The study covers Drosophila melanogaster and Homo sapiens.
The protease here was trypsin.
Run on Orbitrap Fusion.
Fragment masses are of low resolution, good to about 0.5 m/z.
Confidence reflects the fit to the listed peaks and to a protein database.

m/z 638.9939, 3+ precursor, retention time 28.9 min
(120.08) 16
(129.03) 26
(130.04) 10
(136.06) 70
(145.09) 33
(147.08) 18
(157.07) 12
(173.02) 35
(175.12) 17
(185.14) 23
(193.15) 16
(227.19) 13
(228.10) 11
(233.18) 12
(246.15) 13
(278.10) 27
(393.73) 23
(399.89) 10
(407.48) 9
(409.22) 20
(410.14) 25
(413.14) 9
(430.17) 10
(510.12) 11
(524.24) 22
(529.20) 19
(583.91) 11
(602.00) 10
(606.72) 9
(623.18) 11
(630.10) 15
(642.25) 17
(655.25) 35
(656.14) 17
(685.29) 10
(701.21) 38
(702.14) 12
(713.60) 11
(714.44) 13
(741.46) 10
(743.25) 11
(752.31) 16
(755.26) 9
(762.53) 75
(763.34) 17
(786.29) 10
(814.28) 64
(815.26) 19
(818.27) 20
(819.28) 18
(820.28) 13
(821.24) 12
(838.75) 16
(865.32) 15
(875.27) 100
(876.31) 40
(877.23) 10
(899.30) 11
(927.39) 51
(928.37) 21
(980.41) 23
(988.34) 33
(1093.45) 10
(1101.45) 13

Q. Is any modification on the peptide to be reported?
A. The answer is no.

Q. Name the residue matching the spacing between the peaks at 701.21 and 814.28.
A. The spacing of 113.07 matches leucine or isoleucine (L/I), whose residue mass is 113.08.

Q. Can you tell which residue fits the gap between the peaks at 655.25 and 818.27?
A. The separation is 163.02, consistent with tyrosine (Y) at residue mass 163.06.

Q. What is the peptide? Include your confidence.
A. TAVYHEILLGYMDYVK (0.99)

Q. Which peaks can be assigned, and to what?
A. y1-H2O 129.03, Imm-Y 136.06, a2 145.09, y1 147.08, b2 173.02, y2 246.15, y3 409.22, y4 524.24, y5 655.25, y5 isotope 656.14, b6 701.21, b6 isotope 702.14, a7 786.29, b7 814.28, b7 isotope 815.26, y6 818.27, y7 875.27, y7 isotope 876.31, b8 927.39, b8 isotope 928.37, y8 988.34, y9 1101.45

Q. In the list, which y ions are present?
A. y1, y2, y3, y4, y5, y6, y7, y8 and y9.

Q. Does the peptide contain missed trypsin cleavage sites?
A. No missed sites.

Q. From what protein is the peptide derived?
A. histone acetyltransferase (nej, M9MS40, Drosophila melanogaster), residues 2074 to 2089.